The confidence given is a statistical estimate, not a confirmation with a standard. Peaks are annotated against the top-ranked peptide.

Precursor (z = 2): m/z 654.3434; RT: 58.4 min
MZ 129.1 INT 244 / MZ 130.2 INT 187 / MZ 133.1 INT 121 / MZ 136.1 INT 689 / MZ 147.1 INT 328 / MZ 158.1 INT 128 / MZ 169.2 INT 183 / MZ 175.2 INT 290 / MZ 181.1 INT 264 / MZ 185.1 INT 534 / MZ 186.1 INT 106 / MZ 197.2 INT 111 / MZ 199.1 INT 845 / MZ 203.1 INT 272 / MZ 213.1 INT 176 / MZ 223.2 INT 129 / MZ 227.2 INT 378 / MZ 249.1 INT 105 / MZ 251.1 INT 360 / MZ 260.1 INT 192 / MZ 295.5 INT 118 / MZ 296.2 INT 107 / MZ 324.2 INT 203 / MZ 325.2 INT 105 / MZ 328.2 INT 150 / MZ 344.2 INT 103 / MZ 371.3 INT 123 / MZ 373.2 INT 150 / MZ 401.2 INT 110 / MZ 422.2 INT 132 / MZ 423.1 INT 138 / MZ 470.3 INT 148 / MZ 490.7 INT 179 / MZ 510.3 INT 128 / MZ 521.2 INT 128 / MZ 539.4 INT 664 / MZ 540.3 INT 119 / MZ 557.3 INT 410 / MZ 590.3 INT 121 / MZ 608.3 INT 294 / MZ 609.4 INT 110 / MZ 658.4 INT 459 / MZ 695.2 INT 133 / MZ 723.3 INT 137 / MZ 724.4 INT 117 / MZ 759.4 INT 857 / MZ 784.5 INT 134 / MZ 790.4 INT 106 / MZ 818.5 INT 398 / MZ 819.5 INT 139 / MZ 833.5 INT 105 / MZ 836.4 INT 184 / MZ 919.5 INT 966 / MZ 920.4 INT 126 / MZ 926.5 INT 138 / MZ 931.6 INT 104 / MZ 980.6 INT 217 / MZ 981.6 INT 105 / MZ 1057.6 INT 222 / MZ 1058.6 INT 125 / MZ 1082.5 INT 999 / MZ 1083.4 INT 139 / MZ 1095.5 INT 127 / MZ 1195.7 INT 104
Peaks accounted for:
y1 +K	147.1
y2 +L	260.1
y3 +L	373.2
y4 +H	510.3
y6 +C(cam)Y	833.5
y7 +F	980.6
y7(2+)	490.7
y8 +D	1095.5
b2 +VL	213.1
b3 +D	328.2
y1-18	129.1
a2	185.1
Imm-Y	136.1
y7 iso1	981.6
First choice: VLDFC(cam)YHLLK (prob. 99%)
Modified residues: carbamidomethylation on C5; Calculated mass: 1306.6744 Da; Matched intensity: 21%; Backbone bonds with an ion: 7 of 9; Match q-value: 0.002; Source protein: Cytoplasmic FMR1-interacting protein 1 (CYFIP1, Q7L576); Residues: 1176-1185; Observed mass: 1306.672 Da; Order taken from the database: V1-L2, C5-Y6

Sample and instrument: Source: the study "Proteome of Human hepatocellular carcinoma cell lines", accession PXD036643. Sampled organism(s): Homo sapiens. The sample: run type: fraction series; strain: HCCLM3; material: cultured cells; health: hepatocellular carcinoma; medium: DMEM with 10% fetal bovine serum; extract: whole-cell lysate tryptic peptides, high-pH reversed-phase fractionated; fraction: 1. Proteins were subjected to digestion with trypsin. Spectra from Q Exactive HF, fragmentation method HCD. Fragment tolerance: 0.5 m/z.